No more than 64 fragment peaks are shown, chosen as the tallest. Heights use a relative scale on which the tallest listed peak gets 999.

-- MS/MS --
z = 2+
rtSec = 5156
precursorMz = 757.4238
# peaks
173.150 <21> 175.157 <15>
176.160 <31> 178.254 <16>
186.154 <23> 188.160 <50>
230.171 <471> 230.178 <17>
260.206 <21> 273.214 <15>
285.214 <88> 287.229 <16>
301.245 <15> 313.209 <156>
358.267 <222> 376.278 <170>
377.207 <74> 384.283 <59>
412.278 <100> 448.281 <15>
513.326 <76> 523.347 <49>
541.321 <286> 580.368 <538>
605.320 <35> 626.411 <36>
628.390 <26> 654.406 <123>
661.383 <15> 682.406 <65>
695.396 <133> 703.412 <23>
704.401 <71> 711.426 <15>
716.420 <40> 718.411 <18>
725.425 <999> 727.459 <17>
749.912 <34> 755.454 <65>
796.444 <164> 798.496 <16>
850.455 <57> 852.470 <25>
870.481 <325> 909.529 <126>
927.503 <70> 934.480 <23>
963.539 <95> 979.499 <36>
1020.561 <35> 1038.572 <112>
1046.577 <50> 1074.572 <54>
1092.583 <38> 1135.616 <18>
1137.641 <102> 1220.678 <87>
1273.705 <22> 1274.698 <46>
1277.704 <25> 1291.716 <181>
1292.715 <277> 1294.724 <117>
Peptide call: [+229.1629]-M[+15.9949]VELTDGFK[+229.1629] [0.99]
Modifications: a TMT 6/10/11-plex tag on the N-terminus, oxidation on M1 and a TMT 6/10/11-plex tag on K9; Calculated mass: 1512.8264 Da; Precursor mass error: +4.4 ppm; Intensity explained: 68%; From protein: Extracellular solute-binding protein family 3 (Dhaf_2296, B8FT93); Protein positions: 225-233; Measured neutral mass: 1512.833 Da; Order not shown by the fragments: none
Peak identities:
- y1 +K[+229.1629], 376.278
- y2 +F, 523.347
- y3 +G, 580.368
- y4 +D, 695.396
- y5 +T, 796.444
- y6 +L, 909.529
- y7 +E, 1038.572
- y8 +V, 1137.641
- b1 +[+229.1629]-M[+15.9949], 377.207
- b3 +VE, 605.320
- b4 +L, 718.411
- b6 +TD, 934.480
- y1-H2O, 358.267
- y7-H2O, 1020.561
- b2-CH4SO, 412.278
- b3-CH4SO, 541.321
- b4-CH4SO, 654.406
- b5-CH4SO, 755.454
- b6-CH4SO, 870.481
- b7-CH4SO, 927.503
- b8-CH4SO, 1074.572
- a2, 448.281
- p-CH4SO++, 725.425
- whole tag, 230.171

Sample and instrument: organism=Desulfitobacterium hafniense DCB-2. Enzymatic digestion was performed using trypsin. MS2 spectra: HCD, acquired on Orbitrap Fusion Lumos.